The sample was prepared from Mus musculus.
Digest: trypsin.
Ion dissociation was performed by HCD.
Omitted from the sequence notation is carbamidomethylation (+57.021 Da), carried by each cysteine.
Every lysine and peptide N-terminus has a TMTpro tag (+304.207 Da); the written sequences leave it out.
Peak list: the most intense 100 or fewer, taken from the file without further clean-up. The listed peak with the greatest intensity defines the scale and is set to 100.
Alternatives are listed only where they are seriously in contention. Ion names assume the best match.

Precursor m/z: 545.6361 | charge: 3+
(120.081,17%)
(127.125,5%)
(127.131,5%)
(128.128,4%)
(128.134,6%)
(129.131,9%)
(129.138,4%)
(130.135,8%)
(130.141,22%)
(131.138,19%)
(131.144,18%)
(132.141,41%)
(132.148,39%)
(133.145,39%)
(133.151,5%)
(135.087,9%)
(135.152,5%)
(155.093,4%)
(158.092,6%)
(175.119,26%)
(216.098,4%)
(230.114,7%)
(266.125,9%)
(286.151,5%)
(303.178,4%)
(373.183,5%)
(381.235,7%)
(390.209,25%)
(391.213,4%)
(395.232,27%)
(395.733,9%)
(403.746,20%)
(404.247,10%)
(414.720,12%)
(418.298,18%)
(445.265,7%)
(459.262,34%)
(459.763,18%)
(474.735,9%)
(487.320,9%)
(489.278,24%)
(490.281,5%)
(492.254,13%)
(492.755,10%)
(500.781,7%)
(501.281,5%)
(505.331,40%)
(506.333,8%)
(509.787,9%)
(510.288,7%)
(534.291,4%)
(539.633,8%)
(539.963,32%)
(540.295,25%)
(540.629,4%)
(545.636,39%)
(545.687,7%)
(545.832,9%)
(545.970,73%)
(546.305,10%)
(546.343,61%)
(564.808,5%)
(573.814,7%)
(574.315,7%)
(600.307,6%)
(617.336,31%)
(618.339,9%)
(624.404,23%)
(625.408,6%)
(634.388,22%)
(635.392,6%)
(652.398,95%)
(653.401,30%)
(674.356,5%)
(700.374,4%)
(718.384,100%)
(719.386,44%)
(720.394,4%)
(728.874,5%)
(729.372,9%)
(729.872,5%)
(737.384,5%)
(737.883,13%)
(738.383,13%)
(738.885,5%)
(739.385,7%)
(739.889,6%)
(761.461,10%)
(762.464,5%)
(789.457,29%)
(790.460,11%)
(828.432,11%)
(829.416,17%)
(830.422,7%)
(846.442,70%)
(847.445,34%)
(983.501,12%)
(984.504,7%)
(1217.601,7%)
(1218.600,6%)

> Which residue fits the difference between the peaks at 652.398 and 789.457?
The two peaks differ by 137.059; this matches histidine (H), residue mass 137.059.

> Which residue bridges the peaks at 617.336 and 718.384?
The spacing comes out at 101.048. That corresponds to threonine (T), residue mass 101.048.

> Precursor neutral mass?
(m/z − 1.00728) × 3 = 1633.886 Da.

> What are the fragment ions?
175.12: y1
303.18: y2
390.21: y3
489.28: y4
617.34: y5
718.38: y6
846.44: y7
983.50: y8
492.25: y8^2
1217.60: y10
418.30: b1
505.33: b2
652.40: b3
789.46: b4
395.23: b4^2
459.26: b5^2
509.79: b6^2
573.81: b7^2
158.09: y1-NH3
286.15: y2-NH3
373.18: y3-NH3
600.31: y5-NH3
700.37: y6-H2O
828.43: y7-H2O
829.42: y7-NH3
414.72: y7-H2O^2
487.32: b2-H2O
634.39: b3-H2O
500.78: b6-H2O^2
564.81: b7-H2O^2
624.40: a3
761.46: a4
539.63: p-H2O^3
539.96: p-NH3^3
545.64: p^3
216.10: internal SQ
230.11: internal QT
266.13: internal HQ
120.08: imm. F
127.13: tag reporter
127.13: tag reporter
128.13: tag reporter
128.13: tag reporter
129.13: tag reporter
129.14: tag reporter
130.14: tag reporter
130.14: tag reporter
131.14: tag reporter
131.14: tag reporter
132.14: tag reporter
132.15: tag reporter
133.15: tag reporter
133.15: tag reporter
135.15: tag reporter
391.21: y3 13C
395.73: b4^2 13C
459.76: b5^2 13C
490.28: y4 13C
492.76: y8^2 13C
501.28: b6-H2O^2 13C
506.33: b2 13C
510.29: b6^2 13C
540.30: p-NH3^3 13C
540.63: p-NH3^3 13C2
545.97: p^3 13C
546.31: p^3 13C2
574.32: b7^2 13C
618.34: y5 13C
625.41: a3 13C
635.39: b3-H2O 13C
653.40: b3 13C
719.39: y6 13C
720.39: y6 13C2
762.46: a4 13C
790.46: b4 13C
830.42: y7-NH3 13C
847.45: y7 13C
984.50: y8 13C
1218.60: y10 13C

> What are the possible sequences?
LSFHQTQVSQR (0.99)

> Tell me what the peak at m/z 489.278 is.
m/z 489.278 is y4: the last 4 residues (VSQR), charge 1+.